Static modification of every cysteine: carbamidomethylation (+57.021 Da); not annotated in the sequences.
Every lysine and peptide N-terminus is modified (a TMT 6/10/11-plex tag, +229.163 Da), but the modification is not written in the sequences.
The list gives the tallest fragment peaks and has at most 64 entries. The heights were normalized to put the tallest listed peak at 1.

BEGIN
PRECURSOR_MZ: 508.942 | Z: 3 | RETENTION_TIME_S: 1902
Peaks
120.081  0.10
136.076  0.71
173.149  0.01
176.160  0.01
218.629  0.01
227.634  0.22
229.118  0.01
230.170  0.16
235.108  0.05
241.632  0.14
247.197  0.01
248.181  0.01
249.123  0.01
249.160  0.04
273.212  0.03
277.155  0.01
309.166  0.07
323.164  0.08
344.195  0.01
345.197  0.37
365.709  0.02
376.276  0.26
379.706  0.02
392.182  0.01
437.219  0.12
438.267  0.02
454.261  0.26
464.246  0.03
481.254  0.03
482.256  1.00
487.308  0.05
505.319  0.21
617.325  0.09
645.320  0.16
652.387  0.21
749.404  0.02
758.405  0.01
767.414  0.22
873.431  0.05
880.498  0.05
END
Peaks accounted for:
ion	m/z
imm. F	120.081
imm. Y	136.076
int LD	229.118
tag ion	230.170
b2++	241.632
int YL-CO	249.160
int YL	277.155
b3++	323.164
b1+	345.197
y1+	376.276
b4++	379.706
int YLD	392.182
b5++	437.219
a2+	454.261
b2-H2O+	464.246
b2+	482.256
y2-H2O+	487.308
y2+	505.319
a3+	617.325
b3+	645.320
y3+	652.387
y4-H2O+	749.404
b4+	758.405
y4+	767.414
b5+	873.431
y5+	880.498
Putative peptide: DHYLDFEK
Confidence in the match: 0.99
Chemical formula: C65[13C]8H107N13[15N]2O20
Theoretical neutral mass: 1523.8026 Da
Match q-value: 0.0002
From protein: Pleckstrin and Sec7 domain containing 3 (Psd3, A0A8I5Y8H6)
Organism: Rattus norvegicus
Measured neutral mass: 1523.804 Da

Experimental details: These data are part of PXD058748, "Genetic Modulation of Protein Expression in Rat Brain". Species: Rattus norvegicus. Conditions of this sample: material: whole brain. The proteins were cleaved with trypsin. Note that the data were acquired on Orbitrap Fusion with HCD fragmentation.